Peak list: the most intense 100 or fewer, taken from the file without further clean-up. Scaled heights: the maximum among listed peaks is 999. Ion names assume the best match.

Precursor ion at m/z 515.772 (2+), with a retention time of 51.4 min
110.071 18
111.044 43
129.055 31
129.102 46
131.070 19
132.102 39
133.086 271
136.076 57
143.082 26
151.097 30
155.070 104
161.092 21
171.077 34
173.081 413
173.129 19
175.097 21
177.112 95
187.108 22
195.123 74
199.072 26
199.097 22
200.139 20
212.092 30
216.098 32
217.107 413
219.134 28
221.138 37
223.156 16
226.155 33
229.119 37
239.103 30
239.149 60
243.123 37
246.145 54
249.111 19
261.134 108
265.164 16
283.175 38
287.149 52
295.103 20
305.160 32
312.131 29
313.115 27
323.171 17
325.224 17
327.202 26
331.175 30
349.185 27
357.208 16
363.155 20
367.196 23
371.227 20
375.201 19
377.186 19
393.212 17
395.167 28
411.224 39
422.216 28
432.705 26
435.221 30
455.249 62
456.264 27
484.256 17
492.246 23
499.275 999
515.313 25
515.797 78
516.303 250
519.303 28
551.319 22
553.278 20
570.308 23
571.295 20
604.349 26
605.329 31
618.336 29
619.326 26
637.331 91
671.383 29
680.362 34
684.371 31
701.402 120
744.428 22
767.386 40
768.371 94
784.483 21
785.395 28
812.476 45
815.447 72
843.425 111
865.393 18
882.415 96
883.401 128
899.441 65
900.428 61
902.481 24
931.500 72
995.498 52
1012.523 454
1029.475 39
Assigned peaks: y1+ +L 132.102; y2+ +N 246.145; y3+ +M 377.186; y5+ +KV 604.349; y6+ +P 701.402; y7+ +N 815.447; y8+ +S 902.481; b2+ +QS 216.098; b7+ 785.395; b8+ +N 899.441; y2-NH3+ 229.119; y6-NH3+ 684.371; b2-NH3+ 199.072; b3-H2O+ 312.131; b3-NH3+ 313.115; b6-NH3+ 637.331; b7-H2O+ 767.386; b7-NH3+ 768.371; b8-NH3+ 882.415
Candidates, best first: {"QSNPKVMNL": "99%"}
Chemical formula: C43H75N13O14S
Calculated mass: 1029.5277 Da
Neutral mass: 1029.529 Da
Residues the ladder does not order: K5-V6

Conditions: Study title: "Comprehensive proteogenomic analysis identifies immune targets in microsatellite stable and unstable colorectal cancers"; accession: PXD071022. Sample organism: Homo sapiens. Sample details: material: primary tumor tissue (colon); clinical group: colorectal adenocarcinoma; extract: HLA class I peptides (W6/32 immunoprecipitation). The peptides were measured without protease digestion. The instrument in this experiment was Orbitrap Ascend.